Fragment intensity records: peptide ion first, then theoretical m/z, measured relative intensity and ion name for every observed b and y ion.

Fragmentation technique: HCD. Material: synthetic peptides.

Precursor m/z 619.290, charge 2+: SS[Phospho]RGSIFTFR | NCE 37
175.119   16 y1
322.187   3 y2
423.235   4 y3
492.275   3 y8++
570.303   100 y4
683.388   4 y5
770.420   5 y6
827.441   17 y7

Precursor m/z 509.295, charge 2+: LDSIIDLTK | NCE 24
147.113   3 y1
229.118   59 b2
248.160   6 y2
316.150   15 b3
361.245   7 y3
395.239   2 y7++
429.234   8 b4
476.271   19 y4
542.318   2 b5
589.356   70 y5
657.345   2 b6
702.440   15 y6
789.472   100 y7
904.499   41 y8

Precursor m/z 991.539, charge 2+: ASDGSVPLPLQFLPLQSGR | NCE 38
159.076   5 b2
175.119   8 y1
232.140   4 y2
274.103   4 b3
319.172   10 y3
331.125   8 b4
418.157   7 b5
447.231   7 y4
517.225   3 b6
560.315   4 y5
628.362   6 y11++
657.368   87 y6
684.904   1 y12++
770.452   25 y7
917.520   36 y8
1045.579   28 y9
1158.663   9 y10
1255.716   87 y11
1368.800   7 y12
1465.853   100 y13

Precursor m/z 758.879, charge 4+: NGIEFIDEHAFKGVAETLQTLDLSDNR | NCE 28
172.072   28 b2
175.119   5 y1
285.156   47 b3
289.162   29 y2
302.656   1 y5++
404.189   13 y3
414.198   10 b4
416.712   3 y7++
467.235   2 y8++
491.221   44 y4
561.267   5 b5
587.311   2 y16+++
604.305   41 y5
638.331   2 y11++
674.351   6 b6
700.685   2 b19+++
719.332   100 y6
729.854   2 b13++
734.367   7 b20+++
738.370   3 y13++
779.388   5 b14++
814.907   1 b15++
832.416   34 y7
915.452   3 b25+++
916.787   2 y24+++
929.952   12 b17++
933.464   47 y8
973.489   3 y26+++
986.494   9 b18++
1050.523   7 b19++
1055.479   2 b9
1061.522   17 y9
1101.047   3 b20++
1126.516   2 b10
1157.589   2 b21++
1174.606   2 y10
1215.103   5 b22++
1273.585   7 b11
1275.654   5 y11
1401.680   2 b12

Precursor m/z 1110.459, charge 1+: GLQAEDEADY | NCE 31
171.113   35 b2
182.081   7 y1
297.108   10 y2
299.171   100 b3
370.208   51 b4
499.251   21 b5
614.278   18 b6
741.257   13 y6
743.321   9 b7
814.358   6 b8

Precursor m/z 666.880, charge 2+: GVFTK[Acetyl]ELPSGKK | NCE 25
147.113   7 y1
157.097   6 b2
275.208   1 y2
304.166   8 b3
332.229   3 y3
405.213   7 b4
419.261   2 y4
464.777   5 y8++
515.301   32 y9++
516.314   39 y5
575.319   4 b5
588.835   100 y10++
629.398   16 y6
638.369   3 y11++
704.361   7 b6
758.441   27 y7
817.445   12 b7
928.546   21 y8
1029.594   22 y9
1176.662   10 y10
1186.647   2 b11

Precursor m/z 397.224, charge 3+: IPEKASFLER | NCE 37
175.119   66 y1
209.126   1 y3++
211.144   2 b2
304.162   30 y2
417.246   43 y3
425.743   6 y7++
538.790   2 y9++
564.314   22 y4
651.346   62 y5
722.383   100 y6
850.478   53 y7
979.521   30 y8

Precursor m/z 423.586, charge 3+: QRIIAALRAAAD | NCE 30
134.045   100 y1
199.629   8 b3++
205.082   19 y2
256.171   10 b4++
285.167   20 b2
398.251   41 b3
461.801   29 b8++
497.319   24 b9++
503.257   19 y5
511.335   33 b4
532.838   66 b10++
568.357   70 b11++
582.372   31 b5
616.341   42 y6
653.409   17 b6
687.378   49 y7
758.416   30 y8

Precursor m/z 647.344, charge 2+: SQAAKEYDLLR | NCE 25
175.119   23 y1
216.098   84 b2
287.135   77 b3
288.203   6 y2
358.172   39 b4
401.287   68 y3
468.761   14 y7++
486.267   8 b5
504.280   23 y8++
516.314   12 y4
539.798   100 y9++
603.828   13 y10++
615.310   17 b6
679.377   40 y5
778.373   3 b7
808.420   99 y6
893.400   47 b8
936.515   75 y7
1006.484   6 b9
1007.552   65 y8
1078.589   79 y9
1119.568   10 b10

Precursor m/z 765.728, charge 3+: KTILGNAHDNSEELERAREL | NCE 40
132.102   8 y1
230.150   31 b2
322.696   11 y5++
343.234   17 b3
387.217   6 y6++
417.246   22 y3
443.759   17 y7++
456.318   6 b4
488.283   36 y4
508.280   14 y8++
616.318   11 y10++
644.384   25 y5
673.339   100 y11++
730.852   47 y12++
799.382   61 y13++
826.400   8 b15++
834.900   28 y14++
886.510   14 y7
891.922   14 y15++
920.433   97 y16++
976.975   50 y17++
1015.553   11 y8
1033.517   22 y18++
1084.041   11 y19++
1345.671   8 y11

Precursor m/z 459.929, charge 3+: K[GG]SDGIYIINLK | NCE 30
147.113   10 y1
244.166   3 y4++
260.197   17 y2
300.708   5 y5++
330.177   4 b2
374.240   35 y3
382.239   9 y6++
445.204   5 b3
487.324   100 y4
502.226   53 b4
600.408   75 y5
615.310   66 b5
763.471   56 y6
778.373   28 b6
891.457   3 b7

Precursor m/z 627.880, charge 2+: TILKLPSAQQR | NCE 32
175.119   3 y1
215.139   26 b2
328.223   8 b3
343.683   3 y6++
400.225   2 y7++
456.318   4 b4
464.272   5 y8++
520.814   8 y9++
569.402   17 b5
589.305   3 y5
686.358   100 y6
799.442   36 y7
927.537   16 y8
1040.621   11 y9